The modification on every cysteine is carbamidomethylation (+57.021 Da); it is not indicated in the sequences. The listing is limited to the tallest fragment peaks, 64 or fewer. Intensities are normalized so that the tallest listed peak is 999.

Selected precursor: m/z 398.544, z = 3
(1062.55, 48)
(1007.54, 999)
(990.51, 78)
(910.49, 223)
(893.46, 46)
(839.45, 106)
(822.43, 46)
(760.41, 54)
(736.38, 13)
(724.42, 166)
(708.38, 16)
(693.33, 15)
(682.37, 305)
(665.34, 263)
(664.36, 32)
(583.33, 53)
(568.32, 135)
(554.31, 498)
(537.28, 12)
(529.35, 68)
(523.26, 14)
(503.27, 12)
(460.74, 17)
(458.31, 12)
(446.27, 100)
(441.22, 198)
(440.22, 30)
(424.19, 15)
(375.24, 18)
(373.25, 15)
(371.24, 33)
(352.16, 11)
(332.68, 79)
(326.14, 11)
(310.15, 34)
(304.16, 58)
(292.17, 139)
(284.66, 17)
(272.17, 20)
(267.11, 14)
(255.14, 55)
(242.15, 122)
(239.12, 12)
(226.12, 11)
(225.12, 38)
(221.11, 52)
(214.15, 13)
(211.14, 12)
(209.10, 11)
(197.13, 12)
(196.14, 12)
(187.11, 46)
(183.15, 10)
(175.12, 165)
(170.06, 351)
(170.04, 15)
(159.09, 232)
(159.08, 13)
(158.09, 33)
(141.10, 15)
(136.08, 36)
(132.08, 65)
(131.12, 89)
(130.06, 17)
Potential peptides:
1. WPADRPQAPR | 0.99
Modified residues: none
Chemical formula: C53H80N18O14
Theoretical neutral mass: 1192.6101 Da
Matched intensity: 48%
Bond coverage: 7 of 9
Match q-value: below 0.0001
Residues whose order the peaks leave open: P6-A8
Fragment annotation:
158.09: y(1)-NH3
159.09: W immonium
175.12: y(1)
226.12: internal PQ
255.14: y(2)-NH3
272.17: y(2)
284.66: y(5) 2+
440.22: internal PADR
537.28: internal PADRP
568.32: y(5)
665.34: internal PADRPQ
724.42: y(6)
822.43: y(7)-NH3
839.45: y(7)
893.46: y(8)-NH3
910.49: y(8)
990.51: y(9)-NH3
1007.54: y(9)

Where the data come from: The study covers Spodoptera frugiperda and Trichoplusia ni. Sample conditions: strain: High Five; material: cells; extract: tryptic peptides, high pH reversed-phase prefractionated; method: MaxQuant Andromeda peak list, HCD FTMS. The digesting enzyme was trypsin. Where isotope peaks gave a fragment's charge, it was converted to its singly charged m/z.